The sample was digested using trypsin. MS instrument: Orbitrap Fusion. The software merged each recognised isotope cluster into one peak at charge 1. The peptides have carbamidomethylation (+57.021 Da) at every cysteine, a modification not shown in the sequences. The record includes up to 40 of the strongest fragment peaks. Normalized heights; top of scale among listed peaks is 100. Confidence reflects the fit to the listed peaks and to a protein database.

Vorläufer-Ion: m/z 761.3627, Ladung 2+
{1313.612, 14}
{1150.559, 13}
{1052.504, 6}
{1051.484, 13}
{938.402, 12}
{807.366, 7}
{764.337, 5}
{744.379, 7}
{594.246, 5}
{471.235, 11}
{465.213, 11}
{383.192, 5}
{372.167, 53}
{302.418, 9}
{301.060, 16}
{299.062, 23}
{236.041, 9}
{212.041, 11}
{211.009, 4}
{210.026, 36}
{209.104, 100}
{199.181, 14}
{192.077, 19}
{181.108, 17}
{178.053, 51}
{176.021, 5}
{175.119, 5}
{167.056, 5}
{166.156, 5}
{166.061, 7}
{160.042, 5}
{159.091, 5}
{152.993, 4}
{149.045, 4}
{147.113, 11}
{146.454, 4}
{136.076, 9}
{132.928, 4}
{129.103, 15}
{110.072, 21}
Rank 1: AHYVLMNVECSAK
Confidence: 99%
Molecular formula: C65H104N18O20S2; Precursor error: -0.5 ppm; Backbone bonds with an ion: 7 of 12; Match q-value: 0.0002; Order not fixed by the main ion series: A1-H2, N7-E9, C10-A12
Fragment matches: [(147.113, "y1"), (465.213, "y4"), (807.366, "y7"), (938.402, "y8"), (1051.484, "y9"), (1150.559, "y10"), (1313.612, "y11"), (209.104, "b2"), (372.167, "b3"), (471.235, "b4"), (129.103, "y1-H2O"), (181.108, "a2"), (110.072, "imm(H)"), (136.076, "imm(Y)")]